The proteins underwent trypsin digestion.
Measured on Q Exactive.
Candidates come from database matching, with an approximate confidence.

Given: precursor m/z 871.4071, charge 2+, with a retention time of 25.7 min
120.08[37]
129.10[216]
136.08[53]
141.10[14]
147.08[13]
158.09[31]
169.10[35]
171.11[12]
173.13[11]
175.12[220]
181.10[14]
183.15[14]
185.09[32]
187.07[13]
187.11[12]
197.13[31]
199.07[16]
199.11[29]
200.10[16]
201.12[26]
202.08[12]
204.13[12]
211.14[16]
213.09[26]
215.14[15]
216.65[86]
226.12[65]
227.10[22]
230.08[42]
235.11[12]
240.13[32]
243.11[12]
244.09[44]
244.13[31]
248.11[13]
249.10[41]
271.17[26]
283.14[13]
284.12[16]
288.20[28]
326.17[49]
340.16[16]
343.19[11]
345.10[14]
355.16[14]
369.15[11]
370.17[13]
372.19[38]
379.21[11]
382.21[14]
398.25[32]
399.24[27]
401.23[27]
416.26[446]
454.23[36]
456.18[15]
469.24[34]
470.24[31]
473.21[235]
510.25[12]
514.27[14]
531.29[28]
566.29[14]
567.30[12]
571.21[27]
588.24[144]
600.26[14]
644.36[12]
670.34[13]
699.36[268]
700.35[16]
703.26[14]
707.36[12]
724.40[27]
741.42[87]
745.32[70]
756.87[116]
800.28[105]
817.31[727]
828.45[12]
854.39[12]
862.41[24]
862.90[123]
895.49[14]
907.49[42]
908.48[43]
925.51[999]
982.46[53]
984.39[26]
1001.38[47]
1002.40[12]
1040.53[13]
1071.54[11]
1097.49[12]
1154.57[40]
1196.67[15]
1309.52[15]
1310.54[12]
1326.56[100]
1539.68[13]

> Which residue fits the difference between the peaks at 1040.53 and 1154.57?
The step is 114.04; asparagine (N) has residue mass 114.04 and matches it.

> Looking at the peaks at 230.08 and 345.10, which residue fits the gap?
It works out to 115.02, which fits aspartate (D) (residue mass 115.03).

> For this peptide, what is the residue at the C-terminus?
The residue is arginine (R).

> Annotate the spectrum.
- 175.12: y1
- 288.20: y2
- 416.26: y3
- 531.29: y4
- 741.42: y6
- 828.45: y7
- 925.51: y8
- 1040.53: y9
- 1154.57: y10
- 699.36: y12++
- 756.87: y13++
- 230.08: b2
- 345.10: b3
- 588.24: b5
- 817.31: b7
- 1001.38: b9
- 1326.56: b12
- 158.09: y1-NH3
- 271.17: y2-NH3
- 398.25: y3-H2O
- 399.24: y3-NH3
- 514.27: y4-NH3
- 724.40: y6-NH3
- 907.49: y8-H2O
- 908.48: y8-NH3
- 571.21: b5-NH3
- 800.28: b7-NH3
- 1309.52: b12-NH3
- 202.08: a2
- 862.41: precursor-H2O++
- 862.90: precursor-NH3++
- 183.15: int(PL-CO)
- 185.09: int(PS)
- 211.14: int(PL)
- 213.09: int(DP)
- 244.09: int(DQ)
- 326.17: int(PLD)
- 454.23: int(PLDQ)
- 473.21: int(DSRN)
- 510.25: int(PSPLD)

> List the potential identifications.
NDDSRNDPSPLDQLR
Conf.: 99%

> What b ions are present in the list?
b2, b3, b5, b7, b9 and b12.

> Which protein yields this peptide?
SURF4-domain-containing protein (AA0117_g10678, A0A177D357, Alternaria alternata), residues 24 to 38.

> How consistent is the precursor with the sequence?
Calculation gives m/z 871.4086, hence an error of -1.8 ppm.

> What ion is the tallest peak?
You are looking at y8 at m/z 925.51, which corresponds to the last 8 residues (PSPLDQLR), charge 1+.